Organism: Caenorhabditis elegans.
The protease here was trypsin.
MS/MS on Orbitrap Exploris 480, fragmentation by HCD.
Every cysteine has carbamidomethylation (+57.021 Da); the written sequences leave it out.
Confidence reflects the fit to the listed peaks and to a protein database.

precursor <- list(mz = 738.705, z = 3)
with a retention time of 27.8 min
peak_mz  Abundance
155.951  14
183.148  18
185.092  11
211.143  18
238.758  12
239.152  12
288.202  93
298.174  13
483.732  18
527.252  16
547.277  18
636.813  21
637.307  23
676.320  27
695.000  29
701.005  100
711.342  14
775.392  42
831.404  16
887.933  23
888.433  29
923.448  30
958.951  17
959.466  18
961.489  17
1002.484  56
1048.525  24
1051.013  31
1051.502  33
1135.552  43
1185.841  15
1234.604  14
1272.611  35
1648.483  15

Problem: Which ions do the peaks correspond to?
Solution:
183.148  a2
185.092  internal PS
211.143  b2
288.202  y2
298.174  b3
547.277  y5
636.813  y12(2+)
676.320  y6
701.005  y21(3+)
711.342  b15-H2O(2+)
775.392  y7
887.933  y17(2+)
888.433  y17(2+)+i
923.448  y18(2+)
958.951  y19(2+)
961.489  y9
1002.484  y20(2+)
1048.525  y10
1051.013  y21(2+)
1135.552  y11
1272.611  y12

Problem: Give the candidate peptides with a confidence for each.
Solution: IPSAANTSTVHSSSVVESGDLR (very high, 99%)